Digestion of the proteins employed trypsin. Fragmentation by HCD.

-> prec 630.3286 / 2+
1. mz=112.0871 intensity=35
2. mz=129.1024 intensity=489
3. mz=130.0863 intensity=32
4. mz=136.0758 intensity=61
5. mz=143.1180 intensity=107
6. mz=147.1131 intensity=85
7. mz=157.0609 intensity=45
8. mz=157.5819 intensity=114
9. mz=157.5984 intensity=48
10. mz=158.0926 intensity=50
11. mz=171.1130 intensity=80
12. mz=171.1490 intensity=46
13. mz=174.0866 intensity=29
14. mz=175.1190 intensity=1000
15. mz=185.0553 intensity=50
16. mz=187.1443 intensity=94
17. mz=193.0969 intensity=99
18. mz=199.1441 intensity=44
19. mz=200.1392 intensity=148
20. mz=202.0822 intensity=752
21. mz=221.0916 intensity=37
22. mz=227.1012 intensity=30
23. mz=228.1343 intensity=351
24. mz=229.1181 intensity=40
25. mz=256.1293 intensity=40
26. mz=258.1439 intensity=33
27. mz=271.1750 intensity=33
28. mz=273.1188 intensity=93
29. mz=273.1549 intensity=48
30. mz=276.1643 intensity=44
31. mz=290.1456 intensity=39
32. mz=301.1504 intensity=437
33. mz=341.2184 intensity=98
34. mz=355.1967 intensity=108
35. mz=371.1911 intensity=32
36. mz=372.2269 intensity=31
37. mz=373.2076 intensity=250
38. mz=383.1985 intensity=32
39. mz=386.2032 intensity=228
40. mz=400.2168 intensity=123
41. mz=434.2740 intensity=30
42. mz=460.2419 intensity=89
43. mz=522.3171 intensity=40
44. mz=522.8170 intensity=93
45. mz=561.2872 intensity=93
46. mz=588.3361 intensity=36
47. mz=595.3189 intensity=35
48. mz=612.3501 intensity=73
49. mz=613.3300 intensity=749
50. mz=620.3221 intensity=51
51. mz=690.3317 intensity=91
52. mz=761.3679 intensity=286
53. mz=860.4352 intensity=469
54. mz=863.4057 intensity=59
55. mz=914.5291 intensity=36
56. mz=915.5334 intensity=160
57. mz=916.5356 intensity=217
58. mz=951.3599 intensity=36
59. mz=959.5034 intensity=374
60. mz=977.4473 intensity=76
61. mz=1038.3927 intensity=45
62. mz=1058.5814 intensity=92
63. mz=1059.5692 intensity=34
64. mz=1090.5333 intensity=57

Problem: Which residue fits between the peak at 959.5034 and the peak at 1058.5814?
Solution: A gap of 99.0780 fits valine (V), residue mass 99.0684.

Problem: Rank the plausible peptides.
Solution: SNVVVAETSPEK (confidence 0.99)

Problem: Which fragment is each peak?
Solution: 147.1131 = y1 | 373.2076 = y3 | 460.2419 = y4 | 561.2872 = y5 | 690.3317 = y6 | 761.3679 = y7 | 860.4352 = y8 | 959.5034 = y9 | 1058.5814 = y10 | 202.0822 = b2 | 301.1504 = b3 | 400.2168 = b4 | 129.1024 = y1-H2O | 130.0863 = y1-NH3 | 258.1439 = y2-H2O | 355.1967 = y3-H2O | 185.0553 = b2-NH3 | 174.0866 = a2 | 273.1549 = a3 | 372.2269 = a4
Looks chimeric with: AVLNNESTDAVK, 2+, precursor 630.83. Ions: 171.1130 = b2 | 620.3221 = y6 | 863.4057 = y8 | 977.4473 = y9 | 1090.5333 = y10